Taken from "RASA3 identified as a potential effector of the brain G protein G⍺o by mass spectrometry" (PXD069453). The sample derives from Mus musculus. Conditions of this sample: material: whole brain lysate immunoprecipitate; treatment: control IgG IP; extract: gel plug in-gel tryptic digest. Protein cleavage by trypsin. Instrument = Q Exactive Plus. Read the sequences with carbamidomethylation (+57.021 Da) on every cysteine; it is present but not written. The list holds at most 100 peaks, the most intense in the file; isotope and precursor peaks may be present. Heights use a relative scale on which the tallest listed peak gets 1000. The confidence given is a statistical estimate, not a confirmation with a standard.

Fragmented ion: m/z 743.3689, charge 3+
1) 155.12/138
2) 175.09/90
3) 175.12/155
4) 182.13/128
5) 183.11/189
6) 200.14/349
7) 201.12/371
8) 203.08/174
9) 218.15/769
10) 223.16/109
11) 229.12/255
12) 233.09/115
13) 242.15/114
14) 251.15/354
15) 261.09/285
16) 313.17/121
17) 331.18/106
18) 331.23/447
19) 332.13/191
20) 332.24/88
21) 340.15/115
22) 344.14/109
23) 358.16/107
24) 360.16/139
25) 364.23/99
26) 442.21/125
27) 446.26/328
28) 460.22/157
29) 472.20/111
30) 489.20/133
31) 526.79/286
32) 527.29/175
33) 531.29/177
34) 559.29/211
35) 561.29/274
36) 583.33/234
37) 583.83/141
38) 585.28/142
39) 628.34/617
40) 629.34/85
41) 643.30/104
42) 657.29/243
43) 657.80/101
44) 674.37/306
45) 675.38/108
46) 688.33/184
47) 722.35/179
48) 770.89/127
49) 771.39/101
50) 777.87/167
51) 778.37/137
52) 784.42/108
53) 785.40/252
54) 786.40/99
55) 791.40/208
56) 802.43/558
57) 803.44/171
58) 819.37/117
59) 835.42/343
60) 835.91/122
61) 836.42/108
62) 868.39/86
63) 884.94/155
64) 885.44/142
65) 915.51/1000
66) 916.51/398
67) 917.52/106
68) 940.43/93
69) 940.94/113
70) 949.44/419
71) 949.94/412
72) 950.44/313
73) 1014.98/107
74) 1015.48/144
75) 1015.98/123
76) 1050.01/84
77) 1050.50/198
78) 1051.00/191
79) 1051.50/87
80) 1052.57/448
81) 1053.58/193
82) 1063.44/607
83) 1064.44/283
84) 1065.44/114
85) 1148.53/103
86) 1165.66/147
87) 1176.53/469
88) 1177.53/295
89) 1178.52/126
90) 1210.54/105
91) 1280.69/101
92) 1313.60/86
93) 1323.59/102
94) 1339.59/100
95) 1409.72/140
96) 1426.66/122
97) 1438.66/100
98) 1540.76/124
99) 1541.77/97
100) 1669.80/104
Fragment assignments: 915.51 (y8) | 218.15 (y2) | 1063.44 (b9) | 802.43 (y7) | 1176.53 (b10) | 1052.57 (y9) | 331.23 (y3) | 949.44 (b16²⁺) | 949.94 (b16²⁺ isotope) | 916.51 (y8 isotope) | 201.12 (y2-NH3) | 251.15 (internal LH) | 200.14 (b2) | 446.26 (y4) | 950.44 (b16²⁺ 2nd isotope) | 674.37 (y6) | 1177.53 (b10 isotope) | 526.79 (y9²⁺) | 261.09 (internal ME) | 1064.44 (b9 isotope) | 561.29 (y5) | 229.12 (internal EV) | 785.40 (y7-NH3) | 657.29 (b11²⁺) | 583.33 (y10²⁺) | 559.29 (b5) | 1050.50 (y18²⁺) | 1053.58 (y9 isotope) | 332.13 (internal AME) | 1051.00 (y18²⁺ isotope) | 183.11 (b2-NH3) | 688.33 (b6) | 531.29 (a5) | 527.29 (y9²⁺ isotope) | 203.08 (internal AM) | 803.44 (y7 isotope) | 777.87 (b13²⁺) | 460.22 (b4) | 884.94 (y15²⁺) | 1165.66 (y10) | 1015.48 (y17²⁺ isotope) | 885.44 (y15²⁺ isotope) | 583.83 (y10²⁺ isotope) | 1409.72 (y12) | 360.16 (internal MEV) | 778.37 (b13²⁺ isotope) | 489.20 (internal MEVE) | 182.13 (b2-H2O) | 770.89 (y13²⁺) | 442.21 (b4-H2O) | 1540.76 (y13) | 1015.98 (y17²⁺ 2nd isotope) | 1426.66 (b12) | 313.17 (b3-H2O) | 819.37 (b7) | 340.15 (internal EVE-H2O) | 233.09 (internal ME-CO) | 242.15 (internal LQ) | 1065.44 (b9 2nd isotope) | 472.20 (internal QIDD) | 223.16 (internal LH-CO) | 344.14 (internal IDD) | 784.42 (y7-H2O) | 675.38 (y6 isotope) | 1014.98 (y17²⁺) | 358.16 (internal EVE) | 917.52 (y8 2nd isotope) | 331.18 (b3) | 1669.80 (y14) | 1148.53 (a10) | 657.80 (b11²⁺ isotope) | 771.39 (y13²⁺ isotope) | 1280.69 (y11) | 786.40 (y7-NH3 isotope) | 364.23 (internal LHL) | 1541.77 (y13 isotope) | 940.43 (b16-H2O²⁺) | 175.09 (internal AM-CO) | 332.24 (y3 isotope) | 1051.50 (y18²⁺ 2nd isotope) | 1313.60 (b11)
Best match: KAMEVEMEDLHLQIDDIAK
Estimated probability: 0.99
Elemental formula: C95H158N24O33S2
Theoretical neutral mass: 2227.0865 Da
Error: -0.7 ppm
Explained intensity: 85%
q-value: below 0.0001
Protein: Unconventional myosin-XVIIIa (Myo18a, Q9JMH9)
Protein positions: 1703-1721
Taxon: Mus musculus
Order not fixed by the main ion series: A18-K19